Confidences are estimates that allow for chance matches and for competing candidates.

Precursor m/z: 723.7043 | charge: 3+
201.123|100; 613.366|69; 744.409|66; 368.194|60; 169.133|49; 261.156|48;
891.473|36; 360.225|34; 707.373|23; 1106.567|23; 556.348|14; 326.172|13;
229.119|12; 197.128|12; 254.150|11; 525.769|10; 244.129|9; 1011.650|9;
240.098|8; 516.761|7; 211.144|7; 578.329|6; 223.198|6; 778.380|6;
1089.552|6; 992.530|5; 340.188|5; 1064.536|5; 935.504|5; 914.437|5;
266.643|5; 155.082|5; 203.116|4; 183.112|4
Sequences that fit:
- DLPVGNPLEQNTFMGPVVNK (99%)
Elemental formula: C96H153N25O30S | Error: -1.2 ppm | Share of listed intensity explained: 86% | Bond coverage: 10 of 19 | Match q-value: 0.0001 | Source protein: L-glutamate gamma-semialdehyde dehydrogenase (rocA, A0A060HLX1) | Protein's organism: Nitrososphaera viennensis | Observed mass: 2168.091 Da | Stretches of unproven order: D1-L2, V4-Q10, P16-V17, N19-K20
Peak annotations: 155.082 GP internal, 169.133 PV-CO internal, 197.128 PV internal, 201.123 a2, 211.144 LP internal, 229.119 b2, 244.129 y2-NH3, 254.150 PVG internal, 261.156 y2, 326.172 b3, 340.188 PLE internal, 360.225 y3, 368.194 PVGN internal, 556.348 y5, 578.329 PVGNPL internal, 613.366 y6, 744.409 y7, 891.473 y8, 992.530 y9, 1089.552 y10-NH3, 1106.567 y10

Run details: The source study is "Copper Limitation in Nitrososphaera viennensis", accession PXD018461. Taxonomy: Nitrososphaera viennensis EN76. The sample: strain: EN76; material: cells; treatment: copper limitation (TETA chelator); time: 13 days; extract: TRIzol protein extract. Enzyme: trypsin. The instrument in this experiment was Q Exactive Plus. Where isotope peaks gave a fragment's charge, it was converted to its singly charged m/z.